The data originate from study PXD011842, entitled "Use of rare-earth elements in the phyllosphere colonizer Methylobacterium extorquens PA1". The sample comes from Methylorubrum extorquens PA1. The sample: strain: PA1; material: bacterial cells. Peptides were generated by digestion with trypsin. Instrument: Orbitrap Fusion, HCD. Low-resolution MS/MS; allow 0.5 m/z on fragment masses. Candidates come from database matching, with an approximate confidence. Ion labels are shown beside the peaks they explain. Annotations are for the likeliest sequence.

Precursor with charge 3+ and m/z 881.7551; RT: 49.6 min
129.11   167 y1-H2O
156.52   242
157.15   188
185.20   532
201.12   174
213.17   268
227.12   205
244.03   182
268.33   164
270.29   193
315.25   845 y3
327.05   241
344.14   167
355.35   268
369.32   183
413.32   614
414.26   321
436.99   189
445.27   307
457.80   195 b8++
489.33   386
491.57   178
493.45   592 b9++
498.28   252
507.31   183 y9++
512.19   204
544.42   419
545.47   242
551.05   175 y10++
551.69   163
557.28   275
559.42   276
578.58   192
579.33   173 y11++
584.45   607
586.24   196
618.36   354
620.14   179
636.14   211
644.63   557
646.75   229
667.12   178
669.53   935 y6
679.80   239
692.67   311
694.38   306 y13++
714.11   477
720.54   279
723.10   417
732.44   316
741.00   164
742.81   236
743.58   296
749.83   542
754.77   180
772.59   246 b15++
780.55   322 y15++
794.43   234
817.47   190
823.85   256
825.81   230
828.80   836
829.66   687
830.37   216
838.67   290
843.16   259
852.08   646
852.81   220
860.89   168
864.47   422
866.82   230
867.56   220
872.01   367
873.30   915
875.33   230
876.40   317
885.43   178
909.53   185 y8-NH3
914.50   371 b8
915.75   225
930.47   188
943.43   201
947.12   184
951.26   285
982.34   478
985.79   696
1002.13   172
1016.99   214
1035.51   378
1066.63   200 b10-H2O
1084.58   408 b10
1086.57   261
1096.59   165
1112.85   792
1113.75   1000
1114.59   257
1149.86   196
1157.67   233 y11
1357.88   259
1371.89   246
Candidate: [-17.0265]-QGRPSYLEAVTADDGSSEQPEKPAK
Conf.: 90%
Elemental formula: C112H175N31O43 | Calculated monoisotopic mass: 2642.2460 Da | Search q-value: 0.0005 | Order not shown by the fragments: Q1-E8, T11-A12, S17-Q19, P20-K22, P23-K25